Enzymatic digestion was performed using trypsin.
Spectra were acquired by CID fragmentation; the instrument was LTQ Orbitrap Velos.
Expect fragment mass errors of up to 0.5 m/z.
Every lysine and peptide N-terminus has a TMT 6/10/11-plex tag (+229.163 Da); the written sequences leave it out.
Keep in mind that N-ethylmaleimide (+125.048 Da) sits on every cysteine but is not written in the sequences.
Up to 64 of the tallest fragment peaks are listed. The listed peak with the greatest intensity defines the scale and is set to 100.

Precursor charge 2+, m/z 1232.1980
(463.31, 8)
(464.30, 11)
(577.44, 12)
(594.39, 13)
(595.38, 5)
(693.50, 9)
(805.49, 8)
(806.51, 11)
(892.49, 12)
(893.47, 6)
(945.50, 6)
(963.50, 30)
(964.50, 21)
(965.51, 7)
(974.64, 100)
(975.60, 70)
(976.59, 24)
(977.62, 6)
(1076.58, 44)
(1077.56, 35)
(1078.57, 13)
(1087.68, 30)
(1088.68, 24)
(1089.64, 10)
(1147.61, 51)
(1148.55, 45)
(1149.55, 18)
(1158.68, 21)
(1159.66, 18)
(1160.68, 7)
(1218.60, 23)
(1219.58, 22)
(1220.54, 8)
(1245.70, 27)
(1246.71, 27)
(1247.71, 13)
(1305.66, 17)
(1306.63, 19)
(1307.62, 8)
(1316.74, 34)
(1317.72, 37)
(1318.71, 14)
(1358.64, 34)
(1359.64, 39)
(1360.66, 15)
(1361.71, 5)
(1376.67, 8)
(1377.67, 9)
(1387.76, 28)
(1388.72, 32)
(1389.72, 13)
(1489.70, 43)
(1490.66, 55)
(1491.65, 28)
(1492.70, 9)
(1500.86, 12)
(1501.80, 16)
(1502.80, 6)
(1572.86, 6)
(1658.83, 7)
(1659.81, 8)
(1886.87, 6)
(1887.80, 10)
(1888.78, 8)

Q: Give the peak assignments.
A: 463.31 [y2 +SK] | 594.39 [y3 +M] | 693.50 [y4 +V] | 806.51 [y5 +L] | 974.64 [y7 +PA] | 1087.68 [y8 +L] | 1158.68 [y9 +A] | 1245.70 [y10 +S] | 1316.74 [y11 +A] | 1387.76 [y12 +A] | 1500.86 [y13 +L] | 1658.83 [y15 +SA] | 1886.87 [y16 +C] | 464.30 [b2 +YA] | 577.44 [b3 +I] | 805.49 [b4 +C] | 892.49 [b5 +S] | 963.50 [b6 +A] | 1076.58 [b7 +L] | 1147.61 [b8 +A] | 1218.60 [b9 +A] | 1305.66 [b10 +S] | 1376.67 [b11 +A] | 1489.70 [b12 +L] | 945.50 [b6-H2O] | 1358.64 [b11-H2O] | 595.38 [y3 13C] | 893.47 [b5 13C] | 964.50 [b6 13C] | 975.60 [y7 13C] | 1077.56 [b7 13C] | 1088.68 [y8 13C] | 1148.55 [b8 13C] | 1159.66 [y9 13C] | 1219.58 [b9 13C] | 1659.81 [y15 13C]

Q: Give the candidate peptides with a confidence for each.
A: YAICSALAASALPALVMSK, probability 99%

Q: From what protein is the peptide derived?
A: Large ribosomal subunit protein uL4 (Rpl4, Q9D8E6), residues 122 to 140.

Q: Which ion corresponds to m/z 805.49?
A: m/z 805.49 represents b4, namely the first 4 residues (YAIC), charge 1+.